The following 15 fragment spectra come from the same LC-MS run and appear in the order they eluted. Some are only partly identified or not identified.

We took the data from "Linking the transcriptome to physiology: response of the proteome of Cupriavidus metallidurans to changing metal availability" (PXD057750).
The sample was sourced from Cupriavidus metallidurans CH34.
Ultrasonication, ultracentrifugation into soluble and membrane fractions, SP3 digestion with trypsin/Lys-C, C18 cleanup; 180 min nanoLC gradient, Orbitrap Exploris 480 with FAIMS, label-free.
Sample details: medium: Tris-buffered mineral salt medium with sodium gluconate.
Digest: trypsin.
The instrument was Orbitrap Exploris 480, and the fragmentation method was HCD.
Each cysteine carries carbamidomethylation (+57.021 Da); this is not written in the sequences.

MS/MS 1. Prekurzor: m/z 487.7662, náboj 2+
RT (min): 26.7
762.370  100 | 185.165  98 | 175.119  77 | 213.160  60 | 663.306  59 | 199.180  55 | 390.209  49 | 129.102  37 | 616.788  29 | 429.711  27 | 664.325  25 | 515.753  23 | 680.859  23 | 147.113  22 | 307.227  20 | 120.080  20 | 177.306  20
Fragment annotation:
175.119 y1
185.165 a2
213.160 b2
390.209 y4
663.306 y7
762.370 y8
Peptide candidates: {"VIVSADAGSR": "85%", "another sequence or form": "15%"}
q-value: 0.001
Measured neutral mass: 973.518 Da

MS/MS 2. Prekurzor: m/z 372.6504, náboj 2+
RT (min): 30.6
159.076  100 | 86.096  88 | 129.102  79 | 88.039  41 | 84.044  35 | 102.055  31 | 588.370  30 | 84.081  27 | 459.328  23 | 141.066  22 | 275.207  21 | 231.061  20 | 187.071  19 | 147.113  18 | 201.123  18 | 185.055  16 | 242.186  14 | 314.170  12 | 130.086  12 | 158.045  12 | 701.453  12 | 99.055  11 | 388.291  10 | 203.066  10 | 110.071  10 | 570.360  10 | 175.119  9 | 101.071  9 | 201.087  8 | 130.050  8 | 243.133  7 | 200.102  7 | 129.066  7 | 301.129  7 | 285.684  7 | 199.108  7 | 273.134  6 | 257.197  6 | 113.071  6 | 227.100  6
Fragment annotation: -
Peptide candidates: not identified
Measured neutral mass: 743.286 Da

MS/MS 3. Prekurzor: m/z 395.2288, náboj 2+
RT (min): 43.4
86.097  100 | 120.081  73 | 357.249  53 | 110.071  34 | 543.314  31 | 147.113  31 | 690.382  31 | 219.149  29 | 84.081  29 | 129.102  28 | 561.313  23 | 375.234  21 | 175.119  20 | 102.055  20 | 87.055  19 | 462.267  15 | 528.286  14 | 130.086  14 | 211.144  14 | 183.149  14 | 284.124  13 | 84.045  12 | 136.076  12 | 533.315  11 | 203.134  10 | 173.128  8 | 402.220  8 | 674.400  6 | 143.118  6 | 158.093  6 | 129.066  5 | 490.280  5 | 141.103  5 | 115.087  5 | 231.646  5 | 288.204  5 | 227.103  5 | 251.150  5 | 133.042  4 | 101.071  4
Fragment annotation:
84.045 E-H2O immonium
84.081 K-NH3 immonium
86.097 L/I immonium
102.055 E immonium
120.081 F immonium
129.102 y1-H2O
130.086 y1-NH3
147.113 y1
183.149 internal-PL-CO
211.144 internal-PL
219.149 a2
227.103 internal-EP
284.124 internal-GEP
357.249 y3
543.314 y5
690.382 y6
Peptide candidates: {"VFGEPLK": "75%", "another sequence or form": "25%"}
Measured neutral mass: 788.443 Da

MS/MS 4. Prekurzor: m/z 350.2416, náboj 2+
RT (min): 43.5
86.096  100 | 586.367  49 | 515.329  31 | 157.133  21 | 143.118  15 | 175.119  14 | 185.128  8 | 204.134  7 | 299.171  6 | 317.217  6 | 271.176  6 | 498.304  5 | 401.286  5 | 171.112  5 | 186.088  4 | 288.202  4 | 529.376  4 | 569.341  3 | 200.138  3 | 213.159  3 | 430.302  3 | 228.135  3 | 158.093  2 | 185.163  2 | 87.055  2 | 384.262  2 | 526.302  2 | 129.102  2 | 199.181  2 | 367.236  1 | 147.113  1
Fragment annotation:
86.096 L/I immonium
129.102 y1-H2O
143.118 a2
147.113 y1
171.112 b2
204.134 y2
213.159 internal-VL
317.217 y3
430.302 y4
529.376 y5
Peptide candidates: {"AVVLIGK": "85%", "another sequence or form": "15%"}
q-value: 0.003
Measured neutral mass: 698.469 Da

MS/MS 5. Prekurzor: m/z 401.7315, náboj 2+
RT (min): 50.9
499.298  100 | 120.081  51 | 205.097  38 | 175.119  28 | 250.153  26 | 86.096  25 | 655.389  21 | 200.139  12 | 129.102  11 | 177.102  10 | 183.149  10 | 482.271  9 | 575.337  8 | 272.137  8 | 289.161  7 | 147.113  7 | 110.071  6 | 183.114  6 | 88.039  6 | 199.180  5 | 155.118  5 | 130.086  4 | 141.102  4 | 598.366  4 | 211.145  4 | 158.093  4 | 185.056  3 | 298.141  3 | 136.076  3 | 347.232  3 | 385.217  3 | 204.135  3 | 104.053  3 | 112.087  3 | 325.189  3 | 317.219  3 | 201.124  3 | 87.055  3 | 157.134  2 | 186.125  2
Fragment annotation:
86.096 L/I immonium
87.055 N immonium
112.087 R-NH3 immonium
120.081 F immonium
158.093 y1-NH3
175.119 y1
177.102 a2
183.149 internal-PI-CO
205.097 b2
211.145 internal-PI
250.153 y4^2+
272.137 y2-NH3
289.161 y2
325.189 internal-PIN
385.217 y3-NH3
482.271 y4-NH3
499.298 y4
598.366 y5
655.389 y6
Peptide candidates: {"FGVPINR": "90%"}
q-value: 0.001
Measured neutral mass: 801.448 Da

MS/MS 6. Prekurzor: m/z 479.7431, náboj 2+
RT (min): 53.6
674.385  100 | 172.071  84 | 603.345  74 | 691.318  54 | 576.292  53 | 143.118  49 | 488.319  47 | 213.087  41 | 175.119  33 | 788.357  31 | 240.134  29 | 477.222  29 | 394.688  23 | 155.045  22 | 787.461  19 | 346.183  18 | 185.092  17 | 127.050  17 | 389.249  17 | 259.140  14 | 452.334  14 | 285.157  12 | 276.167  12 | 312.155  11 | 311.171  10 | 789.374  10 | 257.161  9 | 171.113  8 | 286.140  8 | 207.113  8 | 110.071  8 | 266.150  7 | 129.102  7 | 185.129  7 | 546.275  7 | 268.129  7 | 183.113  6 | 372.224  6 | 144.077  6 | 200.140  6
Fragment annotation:
143.118 a2
171.113 b2
175.119 y1
312.155 internal-PDV
346.183 y3
394.688 y7^2+
477.222 y4
576.292 y5
691.318 y6
Peptide candidates: {"GLPDVMGNR": "98%"}
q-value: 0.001
Measured neutral mass: 957.472 Da
Probably mixed in: GNIADVITR, 2+, precursor 479.77. Ions: b2 172.071, y2 276.167, b3 285.157, y3 389.249, y4 488.319, y5 603.345, y6 674.385, y7 787.461

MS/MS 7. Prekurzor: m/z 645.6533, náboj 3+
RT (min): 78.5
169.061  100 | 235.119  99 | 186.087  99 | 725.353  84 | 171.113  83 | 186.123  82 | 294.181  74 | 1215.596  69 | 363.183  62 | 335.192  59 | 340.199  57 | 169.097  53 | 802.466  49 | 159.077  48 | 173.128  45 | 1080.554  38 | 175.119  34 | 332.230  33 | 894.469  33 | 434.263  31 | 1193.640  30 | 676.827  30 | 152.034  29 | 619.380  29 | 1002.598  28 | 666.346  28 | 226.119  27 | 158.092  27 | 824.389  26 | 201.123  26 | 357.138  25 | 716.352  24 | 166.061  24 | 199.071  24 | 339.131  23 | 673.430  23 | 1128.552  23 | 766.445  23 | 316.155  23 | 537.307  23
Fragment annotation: -
Peptide candidates: unidentified
Measured neutral mass: 1933.938 Da

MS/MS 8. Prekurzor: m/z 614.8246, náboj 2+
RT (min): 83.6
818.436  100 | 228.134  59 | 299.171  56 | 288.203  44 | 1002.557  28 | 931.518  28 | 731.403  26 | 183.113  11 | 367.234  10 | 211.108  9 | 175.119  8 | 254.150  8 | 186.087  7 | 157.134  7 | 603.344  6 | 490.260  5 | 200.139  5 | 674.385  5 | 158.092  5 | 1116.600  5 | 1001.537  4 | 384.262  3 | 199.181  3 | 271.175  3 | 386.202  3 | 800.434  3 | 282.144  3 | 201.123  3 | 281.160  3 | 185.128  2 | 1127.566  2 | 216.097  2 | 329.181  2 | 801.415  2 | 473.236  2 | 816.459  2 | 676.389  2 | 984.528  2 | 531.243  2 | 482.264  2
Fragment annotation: -
Peptide candidates: not identified
Measured neutral mass: 1227.635 Da

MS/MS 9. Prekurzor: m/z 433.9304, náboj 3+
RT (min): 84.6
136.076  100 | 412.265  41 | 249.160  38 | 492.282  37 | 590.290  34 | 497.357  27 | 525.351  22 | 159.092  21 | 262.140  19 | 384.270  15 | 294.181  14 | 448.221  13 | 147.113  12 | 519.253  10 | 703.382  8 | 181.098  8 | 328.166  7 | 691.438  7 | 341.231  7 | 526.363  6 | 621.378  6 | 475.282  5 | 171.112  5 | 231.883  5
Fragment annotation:
147.113 y1
294.181 y2
341.231 b3
384.270 a4
412.265 b4
492.282 y4
497.357 a5
525.351 b5
Peptide candidates: {"RLAALPSVPTFK": "95%"}
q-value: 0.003
Measured neutral mass: 1298.769 Da

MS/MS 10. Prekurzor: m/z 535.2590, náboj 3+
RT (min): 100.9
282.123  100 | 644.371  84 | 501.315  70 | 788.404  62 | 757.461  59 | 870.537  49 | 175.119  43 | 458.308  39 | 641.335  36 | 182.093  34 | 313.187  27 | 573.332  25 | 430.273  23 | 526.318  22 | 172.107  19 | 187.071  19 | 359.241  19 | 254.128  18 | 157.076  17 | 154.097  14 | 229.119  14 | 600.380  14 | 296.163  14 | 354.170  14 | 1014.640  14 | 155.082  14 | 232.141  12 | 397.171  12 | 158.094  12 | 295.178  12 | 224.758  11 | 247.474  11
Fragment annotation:
158.094 y1-NH3
175.119 y1
229.119 b2
359.241 y3
397.171 b4-H2O
430.273 y4
501.315 y5
600.380 y6
Peptide candidates: {"EVGEMLDDDVAALAR": "90%"}
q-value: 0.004
Measured neutral mass: 1602.755 Da

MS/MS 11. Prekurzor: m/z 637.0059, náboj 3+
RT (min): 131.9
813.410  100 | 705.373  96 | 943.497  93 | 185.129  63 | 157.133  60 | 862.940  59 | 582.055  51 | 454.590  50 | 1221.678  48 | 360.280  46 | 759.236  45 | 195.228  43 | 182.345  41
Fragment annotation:
157.133 a2
185.129 b2
705.373 y12^2+
813.410 y14^2+
862.940 y15^2+
943.497 y9
Peptide candidates: {"LAVTDYFRPGEIAGMLR": "90%"}
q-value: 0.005
Measured neutral mass: 1907.996 Da

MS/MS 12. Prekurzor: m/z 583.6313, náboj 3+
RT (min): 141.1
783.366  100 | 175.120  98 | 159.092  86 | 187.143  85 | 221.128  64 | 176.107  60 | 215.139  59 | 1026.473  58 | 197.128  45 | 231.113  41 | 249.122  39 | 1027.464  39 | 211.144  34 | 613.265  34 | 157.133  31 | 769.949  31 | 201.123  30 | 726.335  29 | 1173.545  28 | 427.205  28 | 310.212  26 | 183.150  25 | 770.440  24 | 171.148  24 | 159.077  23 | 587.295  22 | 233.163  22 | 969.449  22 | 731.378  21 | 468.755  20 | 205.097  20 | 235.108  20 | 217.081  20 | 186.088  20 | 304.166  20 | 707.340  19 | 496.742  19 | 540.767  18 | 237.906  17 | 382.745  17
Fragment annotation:
159.092 W immonium
175.120 y1
187.143 internal-TL-CO
197.128 internal-TL-H2O
205.097 y3-H2O^2+
215.139 internal-TL
221.128 a2
231.113 b2-H2O
249.122 b2
427.205 y3
613.265 y5
783.366 y7
969.449 y8
1026.473 y9
1173.545 y10
Peptide candidates: {"FTLTLFGWGLGEHDR": "99%"}
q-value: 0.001
Measured neutral mass: 1747.872 Da

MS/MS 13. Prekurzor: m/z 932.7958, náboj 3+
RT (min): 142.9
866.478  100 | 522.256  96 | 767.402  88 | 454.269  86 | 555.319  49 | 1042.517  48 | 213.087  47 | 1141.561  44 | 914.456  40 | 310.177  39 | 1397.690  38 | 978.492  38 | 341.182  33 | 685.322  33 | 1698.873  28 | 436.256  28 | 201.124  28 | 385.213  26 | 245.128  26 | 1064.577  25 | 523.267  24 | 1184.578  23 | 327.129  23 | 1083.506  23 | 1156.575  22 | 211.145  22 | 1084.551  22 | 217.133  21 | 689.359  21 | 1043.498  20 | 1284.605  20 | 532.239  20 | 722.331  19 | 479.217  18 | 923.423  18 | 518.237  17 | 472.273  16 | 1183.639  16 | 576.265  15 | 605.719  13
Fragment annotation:
310.177 y2
341.182 b4-H2O
454.269 b5-H2O
472.273 b5
522.256 y4
685.322 y5
1042.517 y8
1156.575 y9
Peptide candidates: {"TGISIPMHIDGASGGFVNPFLYPDYK": "60%", "another sequence or form": "40%"}
Measured neutral mass: 2795.366 Da

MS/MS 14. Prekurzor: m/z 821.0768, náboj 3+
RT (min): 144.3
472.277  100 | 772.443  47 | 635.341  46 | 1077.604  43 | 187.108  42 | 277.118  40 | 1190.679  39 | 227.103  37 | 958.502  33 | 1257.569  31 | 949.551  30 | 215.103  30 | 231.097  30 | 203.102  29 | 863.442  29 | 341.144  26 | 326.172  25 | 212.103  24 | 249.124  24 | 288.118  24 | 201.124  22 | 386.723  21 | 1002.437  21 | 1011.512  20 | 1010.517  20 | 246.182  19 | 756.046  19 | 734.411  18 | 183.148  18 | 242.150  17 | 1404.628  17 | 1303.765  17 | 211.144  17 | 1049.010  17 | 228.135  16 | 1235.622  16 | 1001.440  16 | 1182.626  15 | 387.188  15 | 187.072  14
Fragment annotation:
187.108 a2
215.103 b2
341.144 internal-DAPG
386.723 y7^2+
772.443 y7
958.502 y9
1257.569 b11
1404.628 b12
Peptide candidates: {"DVANIEHSLYDFVDAPGMVQLK": "60%", "another sequence or form": "40%"}
Measured neutral mass: 2460.209 Da
Probably mixed in: TEGVADDELAFEATFEVYPEVK, 3+, precursor 820.39. Ions: b2 231.097, y2 246.182, b3 288.118, b4 387.188, y4 472.277, y5 635.341, y6 734.411, b10 1001.440, y8 1010.517

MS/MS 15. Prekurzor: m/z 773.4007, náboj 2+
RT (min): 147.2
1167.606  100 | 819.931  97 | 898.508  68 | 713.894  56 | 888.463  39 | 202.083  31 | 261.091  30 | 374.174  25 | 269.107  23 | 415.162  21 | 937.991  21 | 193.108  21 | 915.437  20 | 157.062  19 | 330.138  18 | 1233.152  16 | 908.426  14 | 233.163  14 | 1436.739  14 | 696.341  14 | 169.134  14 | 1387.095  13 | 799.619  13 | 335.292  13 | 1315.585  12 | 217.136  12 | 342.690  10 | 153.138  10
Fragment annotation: -
Peptide candidates: no reliable match
Measured neutral mass: 1544.787 Da